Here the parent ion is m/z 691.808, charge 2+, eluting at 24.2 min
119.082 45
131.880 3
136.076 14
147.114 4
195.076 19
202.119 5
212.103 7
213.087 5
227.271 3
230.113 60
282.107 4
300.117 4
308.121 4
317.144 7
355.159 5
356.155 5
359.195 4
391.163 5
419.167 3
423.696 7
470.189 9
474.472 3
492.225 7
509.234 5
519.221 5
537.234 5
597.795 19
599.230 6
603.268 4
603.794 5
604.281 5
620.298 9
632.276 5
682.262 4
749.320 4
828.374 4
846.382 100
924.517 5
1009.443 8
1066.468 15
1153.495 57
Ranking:
1. TQSGYPEQDETK | confident
Modified residues: none | Molecular formula: C57H87N15O25 | Monoisotopic mass: 1381.5998 Da | Matched intensity: 75% | Bond coverage: 8 of 11 | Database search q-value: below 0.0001 | Protein: 2-oxoglutarate dehydrogenase E1 component (sucA, A0ABM5LXN8) | Location: 343-354 | Organism: Bacillus atrophaeus | Order not shown by the fragments: T1-Q2, D9-T11
Peak annotations:
119.082 45 unknown
131.880 3 unknown
136.076 14 imm. Y
147.114 4 y1
195.076 19 unknown
202.119 5 a2
212.103 7 b2-H2O
213.087 5 b2-NH3
227.271 3 unknown
230.113 60 b2
282.107 4 unknown
300.117 4 b3-NH3
308.121 4 int(SGY)
317.144 7 b3
355.159 5 int(PEQ)
356.155 5 b4-H2O
359.195 4 y3-H2O
391.163 5 unknown
419.167 3 unknown
423.696 7 y7^2+
470.189 9 int(PEQD)
474.472 3 unknown
492.225 7 y4
509.234 5 a5
519.221 5 b5-H2O
537.234 5 b5
597.795 19 unknown
599.230 6 int(PEQDE)
603.268 4 y5-NH3
603.794 5 unknown
604.281 5 unknown
620.298 9 y5
632.276 5 y11-H2O^2+
682.262 4 unknown
749.320 4 y6
828.374 4 y7-H2O
846.382 100 y7
924.517 5 unknown
1009.443 8 y8
1066.468 15 y9
1153.495 57 y10

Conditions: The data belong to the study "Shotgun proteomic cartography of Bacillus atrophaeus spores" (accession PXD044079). The sample comes from Bacillus atrophaeus ATCC 9372. Sample details: strain: ATCC 9372; material: spores; extract: SDS-PAGE single band, trypsin digest. enzyme=trypsin. The spectra were recorded on Q Exactive HF.